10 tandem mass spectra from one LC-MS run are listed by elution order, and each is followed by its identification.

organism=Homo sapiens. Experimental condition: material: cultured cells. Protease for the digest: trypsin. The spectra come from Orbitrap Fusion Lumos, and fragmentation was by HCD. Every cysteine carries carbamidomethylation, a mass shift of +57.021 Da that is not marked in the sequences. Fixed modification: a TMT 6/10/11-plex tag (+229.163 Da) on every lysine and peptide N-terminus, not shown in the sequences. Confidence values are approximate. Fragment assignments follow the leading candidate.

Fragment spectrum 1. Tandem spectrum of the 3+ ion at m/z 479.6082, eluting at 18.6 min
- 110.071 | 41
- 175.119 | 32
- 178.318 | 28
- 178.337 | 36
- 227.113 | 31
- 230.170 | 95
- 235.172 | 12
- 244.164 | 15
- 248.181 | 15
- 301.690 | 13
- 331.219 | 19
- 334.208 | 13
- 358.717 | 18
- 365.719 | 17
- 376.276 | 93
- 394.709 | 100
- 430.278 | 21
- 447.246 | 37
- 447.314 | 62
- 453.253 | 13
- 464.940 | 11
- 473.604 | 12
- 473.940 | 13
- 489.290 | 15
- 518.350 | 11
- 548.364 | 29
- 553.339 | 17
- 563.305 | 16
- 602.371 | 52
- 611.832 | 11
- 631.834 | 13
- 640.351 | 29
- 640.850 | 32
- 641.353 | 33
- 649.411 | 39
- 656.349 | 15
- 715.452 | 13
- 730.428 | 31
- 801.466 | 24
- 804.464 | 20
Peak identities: cleaved tag = 230.170 | y1 = 376.276 | b5++ = 394.709 | y2 = 447.314 | precursor-H2O+++ = 473.604 | precursor-H2O+++ M+1 = 473.940 | y3 = 548.364 | y4 = 649.411
Match: REGTDTTAK (prob. 0.98)

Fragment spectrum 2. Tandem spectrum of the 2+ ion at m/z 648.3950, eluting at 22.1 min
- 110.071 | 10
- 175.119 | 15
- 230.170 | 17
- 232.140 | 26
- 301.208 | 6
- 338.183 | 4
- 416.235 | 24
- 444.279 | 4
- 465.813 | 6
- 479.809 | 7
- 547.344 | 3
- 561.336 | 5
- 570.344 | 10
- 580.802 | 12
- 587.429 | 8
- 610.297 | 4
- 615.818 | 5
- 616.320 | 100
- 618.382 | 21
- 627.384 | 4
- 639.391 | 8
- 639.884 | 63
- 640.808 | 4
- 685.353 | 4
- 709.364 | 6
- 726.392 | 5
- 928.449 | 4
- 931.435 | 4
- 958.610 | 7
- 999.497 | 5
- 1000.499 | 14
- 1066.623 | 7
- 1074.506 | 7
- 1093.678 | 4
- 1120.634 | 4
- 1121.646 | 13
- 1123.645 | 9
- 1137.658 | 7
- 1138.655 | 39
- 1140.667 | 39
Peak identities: y1 = 175.119 | cleaved tag = 230.170 | y2 = 338.183 | b5++ = 479.809 | b6++ = 561.336 | b1 = 587.429 | y5 = 610.297 | precursor-H2O++ = 639.391 | precursor-NH3++ = 639.884 | y6 = 709.364 | b5 = 958.610
Match: KVGSQYR (prob. 0.98)

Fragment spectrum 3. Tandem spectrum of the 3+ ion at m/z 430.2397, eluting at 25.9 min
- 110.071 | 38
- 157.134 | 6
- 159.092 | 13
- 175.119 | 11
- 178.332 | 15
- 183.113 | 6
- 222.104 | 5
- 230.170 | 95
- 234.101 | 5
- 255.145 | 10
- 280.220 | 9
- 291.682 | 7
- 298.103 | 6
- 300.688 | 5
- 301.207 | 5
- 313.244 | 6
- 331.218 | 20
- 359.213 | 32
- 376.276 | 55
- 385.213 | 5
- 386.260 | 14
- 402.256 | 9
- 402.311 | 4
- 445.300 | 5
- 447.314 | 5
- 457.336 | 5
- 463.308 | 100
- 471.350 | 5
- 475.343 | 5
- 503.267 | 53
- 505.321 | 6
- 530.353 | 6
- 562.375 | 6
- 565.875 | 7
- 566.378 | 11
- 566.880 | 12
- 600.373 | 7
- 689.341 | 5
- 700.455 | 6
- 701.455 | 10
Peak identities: immonium H = 110.071 | immonium W = 159.092 | cleaved tag = 230.170 | y3-H2O++ = 291.682 | y3++ = 300.688 | b1 = 301.207 | y1 = 376.276 | y4-NH3++ = 385.213 | y2-H2O = 445.300 | y2 = 463.308 | b3 = 503.267 | y3 = 600.373 | b4 = 689.341
Match: ASDWHSK (prob. 0.95)

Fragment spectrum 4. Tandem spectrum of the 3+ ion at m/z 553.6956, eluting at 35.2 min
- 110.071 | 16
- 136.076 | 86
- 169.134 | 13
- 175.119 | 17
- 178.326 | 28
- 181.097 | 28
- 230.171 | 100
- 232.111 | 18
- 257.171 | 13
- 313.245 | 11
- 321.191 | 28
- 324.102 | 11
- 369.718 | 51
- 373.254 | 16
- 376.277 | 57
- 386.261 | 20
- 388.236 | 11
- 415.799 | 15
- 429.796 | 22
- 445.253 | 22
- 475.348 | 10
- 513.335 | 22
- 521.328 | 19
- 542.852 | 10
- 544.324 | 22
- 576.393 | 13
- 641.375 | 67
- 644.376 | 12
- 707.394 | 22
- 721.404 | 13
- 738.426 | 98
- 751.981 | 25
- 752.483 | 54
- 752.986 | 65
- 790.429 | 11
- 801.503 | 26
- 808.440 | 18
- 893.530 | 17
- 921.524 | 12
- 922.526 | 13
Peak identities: cleaved tag = 230.171 | b3++ = 373.254 | y1 = 376.277 | b4++ = 429.796 | y2 = 475.348 | y3 = 576.393 | y5 = 801.503
Match: SAKLPQTVK (prob. 0.90)

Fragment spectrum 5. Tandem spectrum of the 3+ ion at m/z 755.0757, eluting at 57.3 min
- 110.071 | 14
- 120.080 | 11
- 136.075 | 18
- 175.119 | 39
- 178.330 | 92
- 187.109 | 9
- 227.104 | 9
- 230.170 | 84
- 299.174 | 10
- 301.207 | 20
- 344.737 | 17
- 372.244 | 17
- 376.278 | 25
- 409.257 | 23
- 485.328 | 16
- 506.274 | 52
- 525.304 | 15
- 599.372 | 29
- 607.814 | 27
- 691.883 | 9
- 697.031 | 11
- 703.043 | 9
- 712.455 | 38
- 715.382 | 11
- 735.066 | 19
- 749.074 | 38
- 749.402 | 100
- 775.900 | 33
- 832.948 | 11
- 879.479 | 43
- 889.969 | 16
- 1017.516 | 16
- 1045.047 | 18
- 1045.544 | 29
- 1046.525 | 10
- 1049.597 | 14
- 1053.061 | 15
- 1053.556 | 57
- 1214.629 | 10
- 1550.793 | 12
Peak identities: y1 = 175.119 | cleaved tag = 230.170 | b1 = 301.207 | y4 = 506.274 | y7++ = 525.304 | b9++ = 607.814 | b5 = 715.382 | precursor-H2O+++ = 749.074 | precursor-NH3+++ = 749.402 | b12++ = 879.479 | b15++ = 1045.047 | b15++ M+1 = 1045.544 | y7 = 1049.597 | b9 = 1214.629
Match: AGEVERDLDKADSMIR (prob. 0.90)

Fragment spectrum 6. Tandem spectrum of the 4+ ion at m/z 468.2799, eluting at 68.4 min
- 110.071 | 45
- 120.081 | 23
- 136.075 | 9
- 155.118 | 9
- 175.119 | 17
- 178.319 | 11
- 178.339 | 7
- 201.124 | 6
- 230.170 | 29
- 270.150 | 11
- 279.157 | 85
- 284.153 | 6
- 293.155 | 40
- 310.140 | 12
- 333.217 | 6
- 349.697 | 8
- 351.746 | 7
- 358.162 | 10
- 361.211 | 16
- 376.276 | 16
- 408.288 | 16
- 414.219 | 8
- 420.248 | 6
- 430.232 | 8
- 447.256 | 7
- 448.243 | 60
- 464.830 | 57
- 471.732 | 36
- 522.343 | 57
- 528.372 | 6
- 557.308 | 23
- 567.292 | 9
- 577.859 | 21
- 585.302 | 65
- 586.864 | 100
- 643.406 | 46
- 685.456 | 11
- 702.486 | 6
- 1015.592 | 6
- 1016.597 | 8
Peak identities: immonium H = 110.071 | y1 = 175.119 | cleaved tag = 230.170 | b3-H2O++ = 284.153 | b3++ = 293.155 | a1 = 333.217 | b4++ = 349.697 | y4++ = 351.746 | internal LED = 358.162 | b1 = 361.211 | y5++ = 408.288 | b5++ = 414.219 | a2 = 420.248 | b2-H2O = 430.232 | b2 = 448.243 | y6++ = 464.830 | b6++ = 471.732 | y7++ = 522.343 | internal LGK = 528.372 | a3 = 557.308 | b3-H2O = 567.292 | y8-H2O++ = 577.859 | b3 = 585.302 | y8++ = 586.864 | y9++ = 643.406 | y4-NH3 = 685.456 | y4 = 702.486
Match: MSHLEDILGKLR (prob. 0.99)

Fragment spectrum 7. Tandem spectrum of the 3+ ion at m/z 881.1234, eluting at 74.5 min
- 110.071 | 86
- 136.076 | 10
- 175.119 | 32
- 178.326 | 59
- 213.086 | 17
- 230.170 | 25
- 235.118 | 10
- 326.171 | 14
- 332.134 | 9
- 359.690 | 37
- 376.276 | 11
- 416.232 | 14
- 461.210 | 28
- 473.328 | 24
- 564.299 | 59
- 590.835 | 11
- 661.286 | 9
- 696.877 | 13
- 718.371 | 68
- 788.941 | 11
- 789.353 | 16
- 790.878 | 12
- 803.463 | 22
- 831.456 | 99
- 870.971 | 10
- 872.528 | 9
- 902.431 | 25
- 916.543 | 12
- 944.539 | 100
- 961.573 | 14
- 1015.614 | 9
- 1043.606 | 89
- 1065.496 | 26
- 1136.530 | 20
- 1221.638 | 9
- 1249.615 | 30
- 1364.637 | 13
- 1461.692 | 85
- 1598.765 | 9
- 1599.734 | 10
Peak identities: immonium H = 110.071 | immonium Y = 136.076 | y1 = 175.119 | internal PD = 213.086 | cleaved tag = 230.170 | internal HP = 235.118 | internal PDL = 326.171 | y5 = 461.210 | b3 = 564.299 | b9++ = 590.835 | y7 = 661.286 | b11++ = 696.877 | b5 = 718.371 | b13++ = 788.941 | y8 = 789.353 | y15-H2O++ = 790.878 | a6 = 803.463 | b6 = 831.456 | y9 = 902.431 | a7 = 916.543 | b7 = 944.539 | a8 = 1015.614 | b8 = 1043.606 | y10 = 1065.496 | y11 = 1136.530 | y12 = 1249.615 | y13 = 1364.637 | y14 = 1461.692 | y15 = 1598.765
Match: GYNPGLLVHPDLAYLQAEGGGDR (prob. 0.99)

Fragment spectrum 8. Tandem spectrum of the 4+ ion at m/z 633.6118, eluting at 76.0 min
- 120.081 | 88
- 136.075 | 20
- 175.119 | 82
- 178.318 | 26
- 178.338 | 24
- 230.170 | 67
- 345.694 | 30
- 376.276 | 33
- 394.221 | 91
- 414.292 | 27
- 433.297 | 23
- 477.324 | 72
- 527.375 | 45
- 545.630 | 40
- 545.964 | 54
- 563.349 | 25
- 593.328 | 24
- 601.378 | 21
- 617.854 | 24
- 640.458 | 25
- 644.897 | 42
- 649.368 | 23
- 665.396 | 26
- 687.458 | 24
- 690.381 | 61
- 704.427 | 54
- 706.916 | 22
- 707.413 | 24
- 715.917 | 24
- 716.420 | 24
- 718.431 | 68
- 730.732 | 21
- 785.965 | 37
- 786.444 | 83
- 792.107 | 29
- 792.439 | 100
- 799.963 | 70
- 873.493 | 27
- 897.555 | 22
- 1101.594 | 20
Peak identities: y1 = 175.119 | cleaved tag = 230.170 | b2 = 414.292 | b3 = 527.375 | y11+++ = 545.630 | y11+++ M+1 = 545.964 | y8++ = 617.854 | b4 = 640.458 | b9++ = 649.368 | b14+++ = 704.427 | b16+++ = 786.444 | b6 = 897.555
Match: LALLQEERDKLITEMDR (prob. 0.90)

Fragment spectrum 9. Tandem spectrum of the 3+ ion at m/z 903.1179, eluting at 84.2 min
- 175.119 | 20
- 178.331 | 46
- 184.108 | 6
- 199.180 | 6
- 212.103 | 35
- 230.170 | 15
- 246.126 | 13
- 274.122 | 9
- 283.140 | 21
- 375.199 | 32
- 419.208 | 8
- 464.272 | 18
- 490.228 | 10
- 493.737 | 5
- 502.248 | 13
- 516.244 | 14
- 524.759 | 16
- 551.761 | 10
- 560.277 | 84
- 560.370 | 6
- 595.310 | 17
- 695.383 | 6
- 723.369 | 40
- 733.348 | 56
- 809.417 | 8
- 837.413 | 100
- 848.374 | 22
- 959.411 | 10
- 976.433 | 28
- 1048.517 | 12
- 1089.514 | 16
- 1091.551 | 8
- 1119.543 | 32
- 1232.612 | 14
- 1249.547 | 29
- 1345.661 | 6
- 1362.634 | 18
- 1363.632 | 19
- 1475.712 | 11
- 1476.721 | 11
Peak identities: y1 = 175.119 | internal NP-CO = 184.108 | internal NP = 212.103 | cleaved tag = 230.170 | internal LC-CO = 246.126 | internal LC = 274.122 | internal PNA = 283.140 | y3 = 375.199 | b2 = 464.272 | y4 = 490.228 | b3 = 595.310 | b4 = 723.369 | y7 = 733.348 | a5 = 809.417 | b5 = 837.413 | y8 = 848.374 | y9-NH3 = 959.411 | y9 = 976.433 | b7 = 1048.517 | y10 = 1089.514 | a8 = 1091.551 | b8 = 1119.543 | y11 = 1249.547 | y12 = 1362.634 | y12 M+1 = 1363.632 | y13 = 1475.712 | y13 M+1 = 1476.721
Match: AYMQNPNAIILCIQDGSVDAER (prob. 0.99)

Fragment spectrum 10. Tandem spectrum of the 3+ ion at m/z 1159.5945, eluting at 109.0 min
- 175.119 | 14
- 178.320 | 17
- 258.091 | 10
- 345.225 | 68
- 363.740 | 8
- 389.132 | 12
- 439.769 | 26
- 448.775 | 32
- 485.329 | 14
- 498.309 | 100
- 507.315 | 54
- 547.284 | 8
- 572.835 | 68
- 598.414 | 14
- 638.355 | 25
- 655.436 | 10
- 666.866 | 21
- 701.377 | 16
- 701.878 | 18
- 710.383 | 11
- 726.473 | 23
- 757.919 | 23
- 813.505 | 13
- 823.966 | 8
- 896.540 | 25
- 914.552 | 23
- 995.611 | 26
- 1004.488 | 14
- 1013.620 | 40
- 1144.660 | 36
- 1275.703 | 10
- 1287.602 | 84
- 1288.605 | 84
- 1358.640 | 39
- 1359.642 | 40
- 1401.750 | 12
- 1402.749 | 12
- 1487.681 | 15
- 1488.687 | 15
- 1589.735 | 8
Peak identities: y1 = 175.119 | y3 = 345.225 | b3 = 485.329 | y5 = 547.284 | b4 = 598.414 | b5 = 655.436 | b6 = 726.473 | b7 = 813.505 | b8-H2O = 896.540 | b8 = 914.552 | b9-H2O = 995.611 | y8 = 1004.488 | b9 = 1013.620 | b10 = 1144.660 | b11 = 1275.703 | y11 = 1287.602 | y11 M+1 = 1288.605 | y12 = 1358.640 | y12 M+1 = 1359.642 | b13-H2O = 1401.750 | b13-H2O M+1 = 1402.749 | y13 = 1487.681 | y13 M+1 = 1488.687
Match: ALALGASTVMMGSLLAATTEAPGEYFFSDGIR (prob. 0.99)